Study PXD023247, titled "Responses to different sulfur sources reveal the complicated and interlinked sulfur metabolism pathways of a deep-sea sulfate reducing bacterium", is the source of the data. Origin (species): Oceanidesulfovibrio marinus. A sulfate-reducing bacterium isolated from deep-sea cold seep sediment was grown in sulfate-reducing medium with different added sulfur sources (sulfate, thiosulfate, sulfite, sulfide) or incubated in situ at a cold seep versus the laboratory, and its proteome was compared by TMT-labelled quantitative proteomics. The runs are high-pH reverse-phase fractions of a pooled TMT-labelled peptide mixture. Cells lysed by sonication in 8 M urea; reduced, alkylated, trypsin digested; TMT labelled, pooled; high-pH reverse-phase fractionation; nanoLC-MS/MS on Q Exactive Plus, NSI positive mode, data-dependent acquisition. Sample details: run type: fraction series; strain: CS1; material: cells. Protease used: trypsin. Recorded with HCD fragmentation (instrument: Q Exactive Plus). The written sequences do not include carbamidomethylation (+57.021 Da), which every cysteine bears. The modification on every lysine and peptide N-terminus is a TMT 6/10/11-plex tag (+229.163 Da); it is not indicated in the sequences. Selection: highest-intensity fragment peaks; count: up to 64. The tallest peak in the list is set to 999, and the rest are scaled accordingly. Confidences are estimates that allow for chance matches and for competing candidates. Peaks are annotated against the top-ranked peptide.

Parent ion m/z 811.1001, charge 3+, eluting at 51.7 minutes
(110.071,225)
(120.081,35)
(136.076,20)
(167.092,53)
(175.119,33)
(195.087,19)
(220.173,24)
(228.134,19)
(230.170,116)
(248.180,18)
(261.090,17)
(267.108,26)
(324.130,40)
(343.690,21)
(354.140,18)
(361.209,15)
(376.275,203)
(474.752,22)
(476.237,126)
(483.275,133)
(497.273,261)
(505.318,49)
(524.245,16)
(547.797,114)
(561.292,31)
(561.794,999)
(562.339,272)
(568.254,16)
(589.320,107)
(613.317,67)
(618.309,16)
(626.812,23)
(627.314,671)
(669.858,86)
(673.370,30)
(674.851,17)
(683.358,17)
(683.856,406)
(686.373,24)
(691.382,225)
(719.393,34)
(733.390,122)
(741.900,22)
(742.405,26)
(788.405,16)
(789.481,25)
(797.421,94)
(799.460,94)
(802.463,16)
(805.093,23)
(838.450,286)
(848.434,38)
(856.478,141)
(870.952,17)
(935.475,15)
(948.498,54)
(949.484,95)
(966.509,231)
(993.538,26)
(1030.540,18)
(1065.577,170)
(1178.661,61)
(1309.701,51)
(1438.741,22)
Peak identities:
* 376.275 = y1
* 505.318 = y2
* 562.339 = y3
* 691.382 = y4
* 838.450 = y5
* 966.509 = y6
* 1065.577 = y7
* 1178.661 = y8
* 1309.701 = y9
* 1438.741 = y10
* 788.405 = y11^2+
* 361.209 = b1
* 476.237 = b2
* 589.320 = b3
* 686.373 = b4
* 799.460 = b5
* 856.478 = b6
* 993.538 = b7
* 497.273 = b7^2+
* 561.794 = b8^2+
* 627.314 = b9^2+
* 683.856 = b10^2+
* 733.390 = b11^2+
* 797.421 = b12^2+
* 870.952 = b13^2+
* 935.475 = b14^2+
* 673.370 = y4-H2O
* 948.498 = y6-H2O
* 949.484 = y6-NH3
* 474.752 = y6-H2O^2+
* 618.309 = b9-H2O^2+
* 674.851 = b10-H2O^2+
* 805.093 = parent-H2O^3+
* 167.092 = internal-GH-CO
* 195.087 = internal-GH
* 228.134 = internal-VQ
* 261.090 = internal-EM
* 267.108 = internal-HE
* 324.130 = internal-GHE
* 110.071 = imm H
* 120.081 = imm F
* 230.170 = tag ion
Assignment: MDLPIGHEMLVQFEGEK
Match probability: 0.99
Mods: only the fixed ones
Theoretical neutral mass: 2430.2693 Da
Mass error: +3.8 ppm
Explained intensity: 87%
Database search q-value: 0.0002
Species: Oceanidesulfovibrio marinus
Residues the ladder does not order: none